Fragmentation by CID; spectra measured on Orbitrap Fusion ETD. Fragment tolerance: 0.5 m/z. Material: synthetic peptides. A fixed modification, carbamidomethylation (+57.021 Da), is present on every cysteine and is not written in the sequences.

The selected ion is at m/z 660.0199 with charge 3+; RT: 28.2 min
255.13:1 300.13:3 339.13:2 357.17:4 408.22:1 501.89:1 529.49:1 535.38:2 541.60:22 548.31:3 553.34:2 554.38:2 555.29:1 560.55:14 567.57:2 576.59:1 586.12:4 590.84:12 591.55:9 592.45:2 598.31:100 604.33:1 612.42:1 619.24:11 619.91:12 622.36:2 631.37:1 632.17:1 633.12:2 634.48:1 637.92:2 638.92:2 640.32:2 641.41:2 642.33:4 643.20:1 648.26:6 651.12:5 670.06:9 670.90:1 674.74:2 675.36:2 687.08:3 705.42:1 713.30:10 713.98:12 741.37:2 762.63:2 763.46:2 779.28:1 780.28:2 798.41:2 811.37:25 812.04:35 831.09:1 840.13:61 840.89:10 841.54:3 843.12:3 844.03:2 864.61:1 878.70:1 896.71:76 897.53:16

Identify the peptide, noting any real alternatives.
SVLGPVSTGPPPVNKPEM[Oxidation]R - 98%

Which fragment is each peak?
300.13 is b3, 357.17 is b4, 541.60 is y15^3, 548.31 is y4, 553.34 is b6, 560.55 is y16^3, 590.84 is y10^2, 598.31 is y17^3, 619.24 is y11^2, 670.06 is y12^2, 713.30 is y13^2 or a8, 811.37 is y15^2, 840.13 is y16^2, 896.71 is y17^2

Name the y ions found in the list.
y4, y10, y11, y12, y15, y16 and y17.

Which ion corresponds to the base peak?
m/z 598.31 represents y17^3, namely the last 17 residues (LGPVSTGPPPVNKPEMR), charge 3+.

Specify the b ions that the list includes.
b3, b4 and b6.